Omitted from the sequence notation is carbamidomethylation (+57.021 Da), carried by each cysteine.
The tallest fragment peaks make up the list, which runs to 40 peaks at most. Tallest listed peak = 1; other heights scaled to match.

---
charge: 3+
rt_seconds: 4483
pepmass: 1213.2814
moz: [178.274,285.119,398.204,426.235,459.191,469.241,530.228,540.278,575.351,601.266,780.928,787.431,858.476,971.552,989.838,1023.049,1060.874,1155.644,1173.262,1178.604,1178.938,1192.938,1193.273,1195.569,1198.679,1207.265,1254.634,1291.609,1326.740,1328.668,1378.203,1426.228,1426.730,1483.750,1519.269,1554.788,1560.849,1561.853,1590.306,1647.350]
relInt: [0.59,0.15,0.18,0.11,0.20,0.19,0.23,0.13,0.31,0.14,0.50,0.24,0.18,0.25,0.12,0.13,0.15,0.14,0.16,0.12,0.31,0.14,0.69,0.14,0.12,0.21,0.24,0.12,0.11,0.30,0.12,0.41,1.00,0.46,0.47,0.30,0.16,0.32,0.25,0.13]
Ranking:
1. CSVIAAANPVFGQYDVNRDPHQNIALPDSLLSR 90%
Modifications: only the fixed ones; Molecular formula: C158H249N47O50S; Theoretical neutral mass: 3636.8107 Da; Mass error: +3.2 ppm; Backbone bonds with an ion: 8 of 32; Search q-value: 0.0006; Measured neutral mass: 3636.822 Da; Order not shown by the fragments: C1-F11, G12-D15, V16-D19, P20-H21, N23-I24, A25-L26, P27-D28, S29-R33
Interpreted peaks: y5 = 575.351 | y14 2+ = 780.928 | y7 = 787.431 | y9 = 971.552 | y18 2+ = 1023.049 | y11 = 1198.679 | p-H2O 3+ = 1207.265 | y22 2+ = 1254.634 | y12 = 1326.740 | y14 = 1560.849

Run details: The sample was obtained from Saccharomyces cerevisiae. Crosslinking mass spectrometry was used to check the 3D organisation of the phosphorylated MCM2-7 double hexamer bound to Sld3-Sld7, especially the flexible Sld3/7 regions, in support of cryo-EM models. A single BS3-crosslinked preparation was digested and fractionated by size exclusion chromatography, and each fraction was analysed by LC-MS/MS, with some fractions injected twice. Recorded for this sample: run type: fraction series; material: purified MCM2-7 double hexamer-Sld3/Sld7 protein complex; treatment: BS3 crosslinking; dose: 5 mM BS3; extract: tryptic peptides, size exclusion enriched crosslinked peptides; fraction: SEC fraction 7. The proteins were cleaved with trypsin. Data acquired on Orbitrap Fusion Lumos.